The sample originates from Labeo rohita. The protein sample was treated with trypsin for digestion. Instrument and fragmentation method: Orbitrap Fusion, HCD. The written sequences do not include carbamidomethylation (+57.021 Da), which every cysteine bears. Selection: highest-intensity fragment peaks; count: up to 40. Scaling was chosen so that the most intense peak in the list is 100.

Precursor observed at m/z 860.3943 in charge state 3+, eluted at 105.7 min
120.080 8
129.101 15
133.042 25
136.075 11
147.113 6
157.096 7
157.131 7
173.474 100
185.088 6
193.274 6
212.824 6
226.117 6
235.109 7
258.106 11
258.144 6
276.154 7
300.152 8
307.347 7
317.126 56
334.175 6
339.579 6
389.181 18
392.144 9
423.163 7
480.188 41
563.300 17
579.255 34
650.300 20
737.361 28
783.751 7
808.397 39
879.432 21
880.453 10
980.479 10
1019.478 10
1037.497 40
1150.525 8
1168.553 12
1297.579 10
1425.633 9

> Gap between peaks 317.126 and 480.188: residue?
A residue mass of 163.063, that of tyrosine (Y), matches the observed gap of 163.062.

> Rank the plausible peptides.
[+43.0058]-LCYVALDFEQEMGTAASSSSLEK
Confidence: high, 90%
Close rivals: none found

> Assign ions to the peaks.
147.113 [y1], 276.154 [y2], 563.300 [y5], 737.361 [y7], 808.397 [y8], 879.432 [y9], 980.479 [y10], 1037.497 [y11], 1168.553 [y12], 1297.579 [y13], 1425.633 [y14], 157.096 [b1], 317.126 [b2], 480.188 [b3], 579.255 [b4], 650.300 [b5], 258.144 [y2-18], 1019.478 [y11-18], 1150.525 [y12-18], 129.101 [a1], 258.106 [internal EQ], 300.152 [internal ALD], 334.175 [internal YVA], 392.144 [internal DFE], 423.163 [internal CYV], 120.080 [immonium F], 133.042 [immonium C(cam)], 136.075 [immonium Y]

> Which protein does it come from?
Cytoplasmic 1 (ROHU_017698, A0A498N7Y8), residues 216 to 238; it is shared, with other genes numbering 5.

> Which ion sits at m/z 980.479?
The ion y10 accounts for m/z 980.479: the last 10 residues (TAASSSSLEK), charge 1+.